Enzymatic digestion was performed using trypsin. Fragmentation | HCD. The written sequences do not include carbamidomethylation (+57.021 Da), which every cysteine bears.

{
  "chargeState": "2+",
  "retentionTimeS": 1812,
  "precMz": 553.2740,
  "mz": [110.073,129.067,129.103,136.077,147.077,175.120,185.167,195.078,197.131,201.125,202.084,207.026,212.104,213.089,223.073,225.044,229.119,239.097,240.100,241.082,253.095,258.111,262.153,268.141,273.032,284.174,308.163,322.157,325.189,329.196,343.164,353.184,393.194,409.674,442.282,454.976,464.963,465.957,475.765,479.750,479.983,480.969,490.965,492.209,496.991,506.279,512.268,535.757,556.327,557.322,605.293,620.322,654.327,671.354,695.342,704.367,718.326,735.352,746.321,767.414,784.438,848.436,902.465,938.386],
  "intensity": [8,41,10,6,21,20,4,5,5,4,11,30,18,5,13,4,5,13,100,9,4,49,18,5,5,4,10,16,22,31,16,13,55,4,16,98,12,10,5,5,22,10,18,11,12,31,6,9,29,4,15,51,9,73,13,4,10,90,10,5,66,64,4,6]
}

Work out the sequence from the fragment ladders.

Neutral mass 1104.533 Da (precursor m/z 553.2740, 2+).

Here is the y series, read from the C-terminus and starting from water plus a proton (19.018):
y1 175.120: +156.102 = R
y2 322.157: +147.037 = M(+15.99)
y3 393.194: +71.037 = A
y4 506.279: +113.085 = L/I
y5 620.322: +114.043 = N
y6 735.352: +115.030 = D
y7 848.436: +113.084 = L/I
Whole peptide (MH+) minus the last y ion: 257.10 = a gap that fits A + W, or E + Q (order open)

That gives <257.10>LDNLAM[+15.9949]R; these steps do not settle the rest. Leu and Ile weigh the same, so both are written L.

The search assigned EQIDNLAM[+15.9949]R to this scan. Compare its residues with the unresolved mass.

Gap 257.10 -> EQ (257.101)
The whole peptide comes to 1104.523 Da, against 1104.533 measured.

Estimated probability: 0.99
What each peak is: b2-H2O (240.100); y6 (735.352); y6-CH4SO (671.354); y7-CH4SO (784.438); y7 (848.436); y3 (393.194); y5 (620.322); b2 (258.111); y4 (506.279); y3-CH4SO (329.196); y5-CH4SO (556.327); y1 (175.120); y4-CH4SO (442.282); internal-IDN (343.164); y2 (322.157); b6-H2O (695.342); b3-H2O (353.184); y6-NH3 (718.326); b2-NH3 (241.082); internal-ID (229.119); y8-H2O++ (479.750); internal-ID-CO (201.125)